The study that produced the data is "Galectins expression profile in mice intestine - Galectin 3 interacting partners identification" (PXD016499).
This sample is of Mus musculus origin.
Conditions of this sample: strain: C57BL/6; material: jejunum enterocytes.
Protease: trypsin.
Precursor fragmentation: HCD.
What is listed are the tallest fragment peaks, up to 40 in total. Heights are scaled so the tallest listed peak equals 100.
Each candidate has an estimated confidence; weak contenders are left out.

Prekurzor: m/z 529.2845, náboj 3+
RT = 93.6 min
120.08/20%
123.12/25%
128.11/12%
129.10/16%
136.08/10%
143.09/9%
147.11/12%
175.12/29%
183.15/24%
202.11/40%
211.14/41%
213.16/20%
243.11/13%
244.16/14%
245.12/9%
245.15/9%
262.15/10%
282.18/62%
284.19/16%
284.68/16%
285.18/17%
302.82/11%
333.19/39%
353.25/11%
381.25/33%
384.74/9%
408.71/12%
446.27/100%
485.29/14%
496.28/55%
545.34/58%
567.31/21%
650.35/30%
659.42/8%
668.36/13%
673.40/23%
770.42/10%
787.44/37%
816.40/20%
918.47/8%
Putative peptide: (+26.02)-LAAVDATMNQVLASR
Probability: 90%
Other possibilities: none found
PTMs: an acetaldehyde adduct on the N-terminus | Calculated monoisotopic mass: 1584.8294 Da | Matched intensity: 68% | Protein: Protein disulfide-isomerase A6 (Pdia6, Q3TML0) | Protein positions: 222-236 | Observed mass: 1584.832 Da | Order taken from the database: L1-A2
What each peak is: 175.12 y1 | 183.15 a2 | 211.14 b2 | 213.16 internal VL | 243.11 internal NQ | 245.12 y2-NH3 | 262.15 y2 | 282.18 b3 | 333.19 y3 | 353.25 a4 | 381.25 b4 | 446.27 y4 | 496.28 b5 | 545.34 y5 | 567.31 b6 | 650.35 b7-H2O | 668.36 b7 | 673.40 y6 | 770.42 y7-NH3 | 787.44 y7